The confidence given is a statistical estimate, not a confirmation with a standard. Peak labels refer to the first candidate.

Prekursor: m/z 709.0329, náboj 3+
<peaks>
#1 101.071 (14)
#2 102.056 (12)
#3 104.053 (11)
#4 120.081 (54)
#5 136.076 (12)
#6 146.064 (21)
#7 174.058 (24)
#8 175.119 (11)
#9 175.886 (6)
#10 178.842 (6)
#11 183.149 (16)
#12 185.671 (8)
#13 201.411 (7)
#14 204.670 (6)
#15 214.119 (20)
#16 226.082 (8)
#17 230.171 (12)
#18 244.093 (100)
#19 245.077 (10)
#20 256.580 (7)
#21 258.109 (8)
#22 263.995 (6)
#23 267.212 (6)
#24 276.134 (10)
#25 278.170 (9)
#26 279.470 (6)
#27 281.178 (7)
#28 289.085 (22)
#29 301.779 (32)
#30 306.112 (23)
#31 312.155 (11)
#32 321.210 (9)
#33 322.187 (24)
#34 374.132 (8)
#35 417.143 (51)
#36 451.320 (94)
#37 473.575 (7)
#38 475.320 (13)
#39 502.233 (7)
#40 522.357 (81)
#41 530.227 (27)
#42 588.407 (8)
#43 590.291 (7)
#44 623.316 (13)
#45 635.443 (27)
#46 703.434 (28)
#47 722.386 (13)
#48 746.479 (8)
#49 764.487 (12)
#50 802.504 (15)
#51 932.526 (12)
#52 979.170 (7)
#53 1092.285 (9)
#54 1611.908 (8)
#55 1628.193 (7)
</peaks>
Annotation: 101.07 is imm(Q), 102.06 is imm(E), 104.05 is imm(M), 120.08 is imm(F), 146.06 is a1+, 174.06 is b1+, 214.12 is VN internal, 244.09 is DQ internal, 245.08 is DE internal, 258.11 is QE internal, 276.13 is FQ internal, 289.09 is b2+, 417.14 is b3+, 451.32 is y1+, 502.23 is a4+, 522.36 is y2+, 530.23 is b4+, 635.44 is y3+, 746.48 is y4-H2O+, 764.49 is y4+
Proposed sequence: [Acetyl]-MDQIVNVDEFQELAK[TMTpro], probability 99%
Modifications: acetylation on the N-terminus and a TMTpro tag on K15
Calculated mass: 2124.0734 Da
Explained intensity: 61%
Precursor neutral mass: 2124.077 Da

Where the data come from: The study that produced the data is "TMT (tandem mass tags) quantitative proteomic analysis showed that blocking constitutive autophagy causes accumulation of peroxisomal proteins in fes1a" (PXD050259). The specimen is from Arabidopsis thaliana. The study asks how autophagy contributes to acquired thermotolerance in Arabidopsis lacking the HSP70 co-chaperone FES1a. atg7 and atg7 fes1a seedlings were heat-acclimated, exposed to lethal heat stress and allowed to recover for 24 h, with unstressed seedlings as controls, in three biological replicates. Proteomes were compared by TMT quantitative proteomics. Sample conditions: material: seedlings; medium: MS solid medium. Digest: trypsin. Spectra were recorded on Q Exactive HF using HCD fragmentation.